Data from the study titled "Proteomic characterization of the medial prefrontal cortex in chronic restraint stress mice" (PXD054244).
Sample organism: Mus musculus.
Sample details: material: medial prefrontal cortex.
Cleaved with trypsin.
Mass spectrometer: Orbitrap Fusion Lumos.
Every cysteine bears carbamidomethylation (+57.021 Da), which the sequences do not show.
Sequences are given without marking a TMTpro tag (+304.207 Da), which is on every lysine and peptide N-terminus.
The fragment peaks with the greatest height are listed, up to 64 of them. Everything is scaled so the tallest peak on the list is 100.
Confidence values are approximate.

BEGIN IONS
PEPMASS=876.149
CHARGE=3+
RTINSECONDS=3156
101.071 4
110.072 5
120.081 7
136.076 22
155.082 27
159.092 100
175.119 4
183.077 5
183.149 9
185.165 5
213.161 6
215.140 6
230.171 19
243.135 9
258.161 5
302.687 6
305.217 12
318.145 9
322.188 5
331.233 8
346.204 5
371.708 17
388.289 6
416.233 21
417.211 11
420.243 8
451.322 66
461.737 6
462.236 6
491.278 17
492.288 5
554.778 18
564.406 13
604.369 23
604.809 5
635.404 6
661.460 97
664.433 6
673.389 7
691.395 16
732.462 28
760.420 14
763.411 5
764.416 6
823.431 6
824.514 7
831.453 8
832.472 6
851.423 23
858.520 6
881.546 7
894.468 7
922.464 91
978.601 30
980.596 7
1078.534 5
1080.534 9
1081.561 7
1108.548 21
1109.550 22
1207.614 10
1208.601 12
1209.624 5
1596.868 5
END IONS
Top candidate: DALSCAWVIEAQPGYPIK
Reliability: firm, 99%
Modified residues: only the fixed ones | Calculated monoisotopic mass: 2625.4122 Da | Species: Mus musculus
Assignments: {"159.092": "immonium W", "661.460": "y3", "922.464": "b6", "451.322": "y1", "978.601": "y6", "155.082": "internal PG", "604.369": "b3", "851.423": "b5", "136.076": "immonium Y", "1109.550": "b7 isotope", "1108.548": "b7", "491.278": "b2", "691.395": "b4", "564.406": "y2", "305.217": "intact tag", "1207.614": "b8", "243.135": "internal IE", "318.145": "internal PGY", "420.243": "b1", "331.233": "y3^2+", "673.389": "b4-H2O", "881.546": "y5", "894.468": "a6", "215.140": "internal IE-CO", "213.161": "internal VI", "823.431": "a5", "185.165": "internal VI-CO", "101.071": "immonium Q"}